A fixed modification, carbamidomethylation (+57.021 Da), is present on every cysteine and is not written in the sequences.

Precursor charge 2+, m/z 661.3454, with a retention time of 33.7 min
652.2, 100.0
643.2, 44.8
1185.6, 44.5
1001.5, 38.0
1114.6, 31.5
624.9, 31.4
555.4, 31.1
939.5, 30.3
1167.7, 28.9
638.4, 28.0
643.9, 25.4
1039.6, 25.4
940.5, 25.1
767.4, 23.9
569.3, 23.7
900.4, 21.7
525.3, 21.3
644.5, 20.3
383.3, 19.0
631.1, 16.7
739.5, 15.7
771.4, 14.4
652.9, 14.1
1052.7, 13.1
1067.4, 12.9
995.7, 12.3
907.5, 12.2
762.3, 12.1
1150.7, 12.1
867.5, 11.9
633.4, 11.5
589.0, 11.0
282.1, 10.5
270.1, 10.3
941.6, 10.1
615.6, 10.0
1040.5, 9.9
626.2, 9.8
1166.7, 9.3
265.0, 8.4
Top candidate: K(+8)ALTETDGDIDK(+8)
Chance of being right: 99%
Modifications: a heavy SILAC label on K1 and a heavy SILAC label on K12
Chemical formula: C42[13C]12H92N10[15N]4O23
Error: +1.4 ppm
Share of listed intensity explained: 50%
Backbone bonds with an ion: 9 of 11
Residues the ladder does not order: T6-D7, G8-D9
Fragment matches: 270.1: y2 | 383.3: y3 | 555.4: y5 | 771.4: y7 | 900.4: y8 | 1001.5: y9 | 1114.6: y10 | 1185.6: y11 | 767.4: b7 | 939.5: b9 | 1052.7: b10 | 1167.7: b11 | 1150.7: b11-NH3 | 739.5: a7 | 652.2: precursor-H2O^2+

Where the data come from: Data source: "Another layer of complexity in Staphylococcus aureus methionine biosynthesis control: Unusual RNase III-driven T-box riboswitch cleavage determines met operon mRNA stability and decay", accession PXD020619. The analysed material came from Staphylococcus aureus subsp. aureus str. Newman. Protein cleavage by trypsin. Ions fragmented via CID. Fragment masses are of low resolution, good to about 0.5 m/z.